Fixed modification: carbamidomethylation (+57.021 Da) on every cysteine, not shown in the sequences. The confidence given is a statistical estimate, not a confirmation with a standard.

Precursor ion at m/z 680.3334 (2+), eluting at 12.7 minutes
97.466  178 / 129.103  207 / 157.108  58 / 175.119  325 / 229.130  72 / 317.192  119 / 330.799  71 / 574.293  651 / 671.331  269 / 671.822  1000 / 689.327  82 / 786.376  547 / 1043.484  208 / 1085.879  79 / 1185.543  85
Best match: RVNATEDGAEAAR
P(correct): 90%
Monoisotopic mass: 1358.6539 Da | Mass error: -1.2 ppm | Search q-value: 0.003 | Protein: Magnesium transporter MgtE (mgtE, A0ABX6EG09) | Position in protein: 229-241 | Neutral mass: 1358.652 Da
Identified fragments: 175.119 y1, 317.192 y3, 574.293 y6, 689.327 y7, 786.376 b7, 1043.484 b10, 1185.543 b12, 157.108 y1-H2O, 229.130 y2-NH3, 671.331 prec-H2O(2+), 671.822 prec-NH3(2+)

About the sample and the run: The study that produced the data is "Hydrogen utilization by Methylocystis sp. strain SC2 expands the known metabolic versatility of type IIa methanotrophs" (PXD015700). This one is from Methylocystis hydrogenophila. The sample: strain: SC2; material: cells. The peptides come from proteins digested with trypsin. Tandem mass spectra were obtained on Q Exactive.